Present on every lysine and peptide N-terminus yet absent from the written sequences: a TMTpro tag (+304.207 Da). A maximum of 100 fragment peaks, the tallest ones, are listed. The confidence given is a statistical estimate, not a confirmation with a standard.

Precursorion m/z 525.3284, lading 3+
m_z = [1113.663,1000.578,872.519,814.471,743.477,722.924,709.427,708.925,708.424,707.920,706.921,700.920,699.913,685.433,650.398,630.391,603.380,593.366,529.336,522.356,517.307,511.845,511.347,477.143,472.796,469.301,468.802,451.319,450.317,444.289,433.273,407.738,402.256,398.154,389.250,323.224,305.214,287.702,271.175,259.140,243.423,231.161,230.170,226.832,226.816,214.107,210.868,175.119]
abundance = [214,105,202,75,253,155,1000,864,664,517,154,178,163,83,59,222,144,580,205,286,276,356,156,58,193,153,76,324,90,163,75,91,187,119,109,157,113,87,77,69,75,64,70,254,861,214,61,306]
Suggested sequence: RLQELIQLTR
Confidence in the match: 0.99
Modified residues: only the fixed ones; Molecular formula: C63[13C]7H125N19[15N]2O19; Theoretical neutral mass: 1572.9636 Da; Precursor mass error: -0.2 ppm; Backbone bonds with an ion: 8 of 9; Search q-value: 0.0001; Protein's organism: Bdellovibrio bacteriovorus; Precursor neutral mass: 1572.963 Da; Order not shown by the fragments: L8-T9
Fragment assignments:
175.119 → y1
231.161 → b1 2+
259.140 → y2-NH3
287.702 → b2 2+
305.214 → cleaved tag
389.250 → y3
407.738 → b4-NH3 2+
472.796 → b5 2+
517.307 → y4
529.336 → b6 2+
593.366 → b7 2+
630.391 → y5
685.433 → b3-NH3
743.477 → y6
814.471 → b4-NH3
872.519 → y7
1000.578 → y8
1113.663 → y9

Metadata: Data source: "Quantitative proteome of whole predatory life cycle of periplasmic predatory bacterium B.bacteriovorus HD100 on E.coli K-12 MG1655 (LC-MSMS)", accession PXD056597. The analysed material came from Bdellovibrio bacteriovorus HD100. The sample: strain: HD100 and K-12 MG1655; material: cell pellet; genotype: wild type; medium: Ca/HEPES buffer. Cleaved with trypsin. Instrument | Orbitrap Fusion Lumos.